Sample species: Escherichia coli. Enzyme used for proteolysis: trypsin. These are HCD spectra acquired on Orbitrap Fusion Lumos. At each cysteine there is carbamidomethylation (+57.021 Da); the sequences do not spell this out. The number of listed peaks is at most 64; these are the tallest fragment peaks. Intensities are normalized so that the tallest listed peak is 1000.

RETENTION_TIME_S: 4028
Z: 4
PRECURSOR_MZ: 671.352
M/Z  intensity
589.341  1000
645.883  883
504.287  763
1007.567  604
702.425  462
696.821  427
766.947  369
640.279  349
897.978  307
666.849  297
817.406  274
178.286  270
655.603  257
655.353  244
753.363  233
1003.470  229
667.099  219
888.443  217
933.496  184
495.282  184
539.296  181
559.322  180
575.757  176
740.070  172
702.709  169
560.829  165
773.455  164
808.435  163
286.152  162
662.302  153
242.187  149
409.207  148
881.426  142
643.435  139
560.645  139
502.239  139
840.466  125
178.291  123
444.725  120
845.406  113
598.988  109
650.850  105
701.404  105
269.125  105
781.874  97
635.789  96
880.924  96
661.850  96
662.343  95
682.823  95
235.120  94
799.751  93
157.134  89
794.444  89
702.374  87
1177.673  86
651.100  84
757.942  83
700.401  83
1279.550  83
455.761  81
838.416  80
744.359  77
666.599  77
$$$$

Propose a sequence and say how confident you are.
ERPGVMFADM(+15.99)ELIGIPHTIVLGDR
Estimated confidence: 0.99
Other possibilities: none close

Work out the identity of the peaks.
235.120 = int PH, 269.125 = b2-NH3, 286.152 = b2, 409.207 = b7++, 444.725 = b8++, 455.761 = y8++, 495.282 = y9-H2O++, 502.239 = b9++, 504.287 = y9++, 539.296 = b5, 559.322 = y5, 560.645 = y15+++, 560.829 = y10++, 575.757 = b10++, 589.341 = y11++, 598.988 = y16+++, 640.279 = b11++, 645.883 = y12++, 655.353 = prec-CH4SO++++, 655.603 = prec-CH4SO++++ iso1, 666.849 = prec-H2O++++, 667.099 = prec-NH3++++, 696.821 = b12++, 702.425 = y13++, 744.359 = b13-H2O++, 753.363 = b13++, 757.942 = y14-H2O++, 766.947 = y14++, 773.455 = y7, 781.874 = b14++, 799.751 = y22+++, 817.406 = b7, 838.416 = b15++, 840.466 = y15++, 888.443 = b8, 897.978 = y16++, 933.496 = y17++, 1003.470 = b9, 1007.567 = y9, 1177.673 = y11, 1279.550 = b11

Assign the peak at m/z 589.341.
For m/z 589.341, the assignment is y11++: the last 11 residues (GIPHTIVLGDR), charge 2+.

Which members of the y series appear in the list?
y5, y7, y8, y9, y10, y11, y12, y13, y14, y15, y16, y17 and y22.

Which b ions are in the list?
b2, b5, b7, b8, b9, b10, b11, b12, b13, b14 and b15.

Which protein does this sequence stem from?
Proline--tRNA ligase (proS, Q8X8W2), residues 514 to 537.